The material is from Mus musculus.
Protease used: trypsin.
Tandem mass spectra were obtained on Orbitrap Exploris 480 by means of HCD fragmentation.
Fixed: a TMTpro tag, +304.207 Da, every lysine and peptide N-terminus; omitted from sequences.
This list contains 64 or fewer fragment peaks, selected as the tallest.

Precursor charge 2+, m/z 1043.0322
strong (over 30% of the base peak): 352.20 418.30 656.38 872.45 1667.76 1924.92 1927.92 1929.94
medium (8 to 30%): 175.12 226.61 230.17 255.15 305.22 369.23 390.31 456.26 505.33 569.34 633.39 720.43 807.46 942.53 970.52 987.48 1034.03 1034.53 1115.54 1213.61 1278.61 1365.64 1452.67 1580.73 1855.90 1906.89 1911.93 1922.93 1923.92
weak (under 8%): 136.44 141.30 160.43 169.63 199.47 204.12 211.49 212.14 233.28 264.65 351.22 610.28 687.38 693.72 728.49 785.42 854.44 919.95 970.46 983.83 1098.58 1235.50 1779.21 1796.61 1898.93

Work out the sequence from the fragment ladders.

Since the precursor at m/z 1043.0322 has charge 2+, its neutral mass is 2084.050 Da.

Series: y; read from: C-terminus; start: water plus a proton (19.018):
y1 175.12: +156.10 = R
y3 369.23: +194.11 = tentatively P + P
y4 456.26: +87.03 = S
y5 569.34: +113.08 = L/I
y6 656.38: +87.04 = S
y7 785.42: +129.04 = E
y8 872.45: +87.03 = S
y9 987.48: +115.03 = D
y10 1115.54: +128.06 = Q
y11 1278.61: +163.07 = Y
y12 1365.64: +87.03 = S
y13 1452.67: +87.03 = S
y14 1580.73: +128.06 = Q
y15 1667.76: +87.03 = S
From the final y ion to the full peptide (MH+): 417.30 = L/I with the terminal +304.21

Starting from a proton (1.007), the b series reads from the N-terminus:
b1 418.30: +417.29 = L/I with the terminal +304.21
b2 505.33: +87.03 = S
b3 633.39: +128.06 = Q
b4 720.43: +87.04 = S
b5 807.46: +87.03 = S
b6 970.52: +163.06 = Y
b7 1098.58: +128.06 = Q
b8 1213.61: +115.03 = D

The steps fix LSQSSYQDSESLS[194.11]R, where a mass stands for residues that they leave open. Mass does not tell L from I, so L stands for either.

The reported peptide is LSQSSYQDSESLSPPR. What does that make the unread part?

194.11 Da is PP, whose residues add up to 194.106.
Total: 2084.035 Da calculated, 2084.050 Da from the precursor.

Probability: 0.99
Ion assignments: 175.12 y1 | 255.15 y2-NH3 | 305.22 intact tag | 351.22 y3-H2O | 352.20 y3-NH3 | 369.23 y3 | 390.31 a1 | 418.30 b1 | 456.26 y4 | 505.33 b2 | 569.34 y5 | 633.39 b3 | 656.38 y6 | 720.43 b4 | 785.42 y7 | 807.46 b5 | 854.44 y8-H2O | 872.45 y8 | 942.53 a6 | 970.46 y9-NH3 | 970.52 b6 | 987.48 y9 | 1034.03 precursor-H2O(2+) | 1034.53 precursor-NH3(2+) | 1098.58 b7 | 1115.54 y10 | 1213.61 b8 | 1278.61 y11 | 1365.64 y12 | 1452.67 y13 | 1580.73 y14 | 1667.76 y15